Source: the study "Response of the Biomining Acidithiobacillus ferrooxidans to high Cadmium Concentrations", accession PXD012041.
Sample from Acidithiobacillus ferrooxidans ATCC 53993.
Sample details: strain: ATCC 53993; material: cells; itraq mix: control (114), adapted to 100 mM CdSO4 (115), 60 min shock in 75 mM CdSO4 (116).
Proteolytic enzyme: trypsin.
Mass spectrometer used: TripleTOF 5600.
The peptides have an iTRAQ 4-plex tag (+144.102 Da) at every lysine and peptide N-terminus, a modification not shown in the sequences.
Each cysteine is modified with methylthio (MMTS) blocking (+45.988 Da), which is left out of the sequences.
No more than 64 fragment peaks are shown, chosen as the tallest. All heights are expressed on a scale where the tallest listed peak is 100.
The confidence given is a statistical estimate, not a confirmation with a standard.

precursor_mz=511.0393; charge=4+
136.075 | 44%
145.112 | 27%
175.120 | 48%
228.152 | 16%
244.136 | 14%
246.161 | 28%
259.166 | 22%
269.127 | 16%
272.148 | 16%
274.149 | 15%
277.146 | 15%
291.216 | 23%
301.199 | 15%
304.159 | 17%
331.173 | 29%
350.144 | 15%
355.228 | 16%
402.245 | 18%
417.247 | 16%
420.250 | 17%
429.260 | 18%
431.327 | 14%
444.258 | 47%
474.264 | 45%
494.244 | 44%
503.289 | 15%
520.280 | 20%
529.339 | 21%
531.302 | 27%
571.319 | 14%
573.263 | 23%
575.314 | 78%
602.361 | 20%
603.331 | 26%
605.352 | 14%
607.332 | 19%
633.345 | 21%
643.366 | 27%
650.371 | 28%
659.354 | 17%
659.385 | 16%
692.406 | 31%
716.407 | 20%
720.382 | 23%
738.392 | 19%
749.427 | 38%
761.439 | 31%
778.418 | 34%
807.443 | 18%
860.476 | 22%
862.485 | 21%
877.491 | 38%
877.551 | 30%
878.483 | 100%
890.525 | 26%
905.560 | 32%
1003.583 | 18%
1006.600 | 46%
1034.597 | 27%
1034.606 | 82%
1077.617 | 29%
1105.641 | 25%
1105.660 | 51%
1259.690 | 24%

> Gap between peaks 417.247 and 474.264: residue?
Gap of 57.017 observed, consistent with residue mass 57.021 for glycine (G).

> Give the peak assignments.
175.12 = y1 +R; 304.16 = y2 +E; 417.25 = y3 +I; 474.26 = y4 +G; 575.31 = y5 +T; 738.39 = y6 +Y; 905.56 = b6; 1034.60 = b7 +E; 1105.64 = b8 +A; 720.38 = y6-18; 355.23 = b2-17; 643.37 = b10-18^2+; 860.48 = b14-18^2+; 136.08 = imm Y

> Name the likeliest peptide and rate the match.
RAFGGKEAPTYTGIER, probability 0.99